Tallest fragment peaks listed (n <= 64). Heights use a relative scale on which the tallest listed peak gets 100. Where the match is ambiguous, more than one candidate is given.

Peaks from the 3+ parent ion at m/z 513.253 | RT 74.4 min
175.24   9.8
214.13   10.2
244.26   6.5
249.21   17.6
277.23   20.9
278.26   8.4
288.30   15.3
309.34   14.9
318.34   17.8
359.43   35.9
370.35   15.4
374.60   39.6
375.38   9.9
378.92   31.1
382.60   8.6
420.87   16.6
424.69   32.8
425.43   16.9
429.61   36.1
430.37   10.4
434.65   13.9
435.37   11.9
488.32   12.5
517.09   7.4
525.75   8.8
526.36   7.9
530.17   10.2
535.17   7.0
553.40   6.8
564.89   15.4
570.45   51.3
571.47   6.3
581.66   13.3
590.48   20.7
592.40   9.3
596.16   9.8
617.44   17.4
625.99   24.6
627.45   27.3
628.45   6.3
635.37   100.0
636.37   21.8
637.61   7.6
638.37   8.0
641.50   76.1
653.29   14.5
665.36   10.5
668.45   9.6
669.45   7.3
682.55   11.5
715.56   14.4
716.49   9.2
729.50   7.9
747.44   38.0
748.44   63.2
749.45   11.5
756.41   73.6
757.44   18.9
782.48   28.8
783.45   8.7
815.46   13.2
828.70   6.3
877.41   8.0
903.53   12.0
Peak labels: 175.24 (y1 +R) | 288.30 (y2 +L) | 359.43 (y3 +A) | 488.32 (y4 +E) | 635.37 (y5 +M[Oxidation]) | 318.34 (y5 2+) | 782.48 (y6 +F) | 627.45 (b5) | 756.41 (b6 +E) | 378.92 (b6 2+) | 903.53 (b7 +F) | 525.75 (b8 2+ +M[Oxidation]) | 590.48 (b9 2+ +E) | 625.99 (b10 2+ or y10-H2O 2+) | 682.55 (b11 2+ or y11-H2O 2+) | 628.45 (b5 isotope) | 636.37 (y5 isotope) | 757.44 (b6 isotope) | 783.45 (y6 isotope)
Best candidate: RLQDNEFM[Oxidation]EALR (prob. 99%)
Chemical formula: C64H104N20O22S; Cleavages seen: 7 of 11; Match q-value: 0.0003; Precursor neutral mass: 1536.737 Da; Order not fixed by the main ion series: R1-N5

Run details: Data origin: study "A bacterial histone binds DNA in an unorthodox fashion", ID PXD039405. Sample details: organism: Bdellovibrio bacteriovorus; material: cells; extract: sucrose gradient top fraction (soluble cytosolic proteins); method: LTQ Orbitrap Velos, CID, 120 min stepped gradient. Peptides were generated by digestion with trypsin. Fragmentation type: CID. Fragment tolerance: 0.5 m/z.